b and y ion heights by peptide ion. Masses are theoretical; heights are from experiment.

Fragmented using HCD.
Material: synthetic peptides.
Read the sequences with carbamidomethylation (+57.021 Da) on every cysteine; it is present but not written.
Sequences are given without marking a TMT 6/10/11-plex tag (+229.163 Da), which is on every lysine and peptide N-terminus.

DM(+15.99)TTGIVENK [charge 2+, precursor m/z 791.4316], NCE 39
(345.197,1000) "b1"
(376.276,570) "y1"
(490.319,730) "y2"
(492.233,160) "b2"
(619.361,640) "y3"
(718.430,540) "y4"
(831.514,130) "y5"
(864.433,150) "b6"
(888.535,530) "y6"
(989.583,670) "y7"
(1090.631,190) "y8"

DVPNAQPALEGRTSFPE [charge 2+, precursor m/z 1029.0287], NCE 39
(245.113,150) "y2"
(345.197,1000) "b1"
(392.182,20) "y3"
(444.266,330) "b2"
(541.318,30) "b3"
(655.361,100) "b4"
(726.398,90) "b5"
(736.362,10) "y6"
(739.402,10) "b12++"
(793.384,120) "y7"
(854.457,110) "b6"
(922.427,20) "y8"
(1022.547,20) "b8"
(1035.510,20) "y9"
(1106.548,20) "y10"
(1203.600,140) "y11"
(1331.659,10) "y12"
(1402.696,20) "y13"
(1516.739,20) "y14"
(1613.792,100) "y15"
(1712.860,30) "y16"

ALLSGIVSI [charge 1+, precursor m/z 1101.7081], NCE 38
(219.134,20) "y2"
(301.207,840) "b1"
(414.291,1000) "b2"
(527.375,540) "b3"
(614.407,450) "b4"
(671.429,930) "b5"
(784.513,380) "b6"
(883.581,120) "b7"
(970.613,30) "b8"

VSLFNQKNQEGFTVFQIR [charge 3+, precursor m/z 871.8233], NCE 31
(175.119,872) "y1"
(288.203,128) "y2"
(329.239,949) "b1"
(416.271,461) "b2"
(529.355,333) "b3"
(563.330,256) "y4"
(638.395,615) "b7++"
(662.398,128) "y5"
(676.423,256) "b4"
(695.416,436) "b8++"
(759.446,513) "b9++"
(763.446,205) "y6"
(790.466,205) "b5"
(823.967,1000) "b10++"
(848.473,308) "y12++"
(852.478,308) "b11++"
(910.515,103) "y7"
(912.502,282) "y13++"
(918.525,154) "b6"
(926.012,333) "b12++"
(967.536,872) "y8"
(969.523,333) "y14++"
(976.536,385) "b13++"
(1026.070,436) "b14++"
(1043.058,308) "y15++"
(1096.579,256) "y9"
(1099.600,513) "y16++"
(1143.116,974) "y17++"
(1220.175,436) "b17++"
(1224.637,179) "y10"
(1338.680,256) "y11"

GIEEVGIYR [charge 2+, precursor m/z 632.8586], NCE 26
(175.119,1000) "y1"
(287.192,220) "b1"
(338.182,110) "y2"
(400.276,230) "b2"
(451.266,20) "y3"
(508.288,130) "y4"
(529.318,420) "b3"
(607.356,830) "y5"
(658.361,960) "b4"
(736.399,370) "y6"
(757.429,320) "b5"
(814.451,970) "b6"
(865.441,270) "y7"
(927.535,920) "b7"
(978.525,120) "y8"
(1090.598,480) "b8"

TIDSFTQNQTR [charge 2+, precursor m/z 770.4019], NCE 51
(175.119,500) "y1"
(276.167,100) "y2"
(331.218,550) "b1"
(404.225,50) "y3"
(444.302,170) "b2"
(518.268,40) "y4"
(559.329,1000) "b3"
(646.361,410) "b4"
(793.429,70) "b5"
(894.477,20) "b6"
(981.475,30) "y8"

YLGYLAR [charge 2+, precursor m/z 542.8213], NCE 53
(175.119,920) "y1"
(246.156,150) "y2"
(359.240,50) "y3"
(393.234,770) "b1"
(506.318,470) "b2"
(522.303,20) "y4"
(563.339,1000) "b3"
(579.325,60) "y5"
(692.409,50) "y6"
(726.402,110) "b4"

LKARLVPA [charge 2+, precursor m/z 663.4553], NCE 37
(187.108,739) "y2"
(286.176,34) "y3"
(343.254,125) "b1"
(464.329,659) "b4++"
(492.332,34) "y7++"
(520.871,420) "b5++"
(555.361,34) "y5"
(570.405,1000) "b6++"
(618.931,114) "b7++"
(626.398,91) "y6"
(700.512,68) "b2"
(771.549,23) "b3"
(983.656,136) "y7"
(1139.803,68) "b6"